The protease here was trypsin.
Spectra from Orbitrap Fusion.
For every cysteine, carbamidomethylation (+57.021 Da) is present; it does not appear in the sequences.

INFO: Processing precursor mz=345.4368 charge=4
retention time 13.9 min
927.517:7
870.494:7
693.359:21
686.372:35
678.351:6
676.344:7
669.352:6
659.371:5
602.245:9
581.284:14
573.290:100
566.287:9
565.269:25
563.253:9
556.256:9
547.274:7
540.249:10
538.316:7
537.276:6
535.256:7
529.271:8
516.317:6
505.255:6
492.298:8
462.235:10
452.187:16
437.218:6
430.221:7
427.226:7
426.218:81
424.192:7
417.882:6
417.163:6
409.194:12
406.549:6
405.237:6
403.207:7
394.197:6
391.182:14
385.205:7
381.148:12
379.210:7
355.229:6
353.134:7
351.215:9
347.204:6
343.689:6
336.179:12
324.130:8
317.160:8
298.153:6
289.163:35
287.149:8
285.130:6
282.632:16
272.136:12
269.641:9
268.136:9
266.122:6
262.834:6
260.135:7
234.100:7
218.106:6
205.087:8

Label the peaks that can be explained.
289.163 y_2+; 426.218 y_3+; 573.290 y_4+; 287.149 y_4++; 686.372 y_5+; 343.689 y_5++; 870.494 y_7+; 927.517 y_8+; 693.359 b_7+; 272.136 y_2-NH3+; 409.194 y_3-NH3+; 556.256 y_4-NH3+; 669.352 y_5-NH3+; 218.106 b_4-NH3++; 563.253 b_6-NH3+; 676.344 b_7-NH3+; 537.276 b_10-NH3++; 266.122 int(HGA); 324.130 int(GEH); 379.210 int(HGAL)

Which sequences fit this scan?
KGEHGALLFHNR 99%

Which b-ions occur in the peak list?
b7.

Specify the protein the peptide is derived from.
Ribokinase-like domain-containing protein (NU08_0731, A0A444W232, Flavobacterium anhuiense), residues 206 to 217 (not unique: other genes encoding it, 1).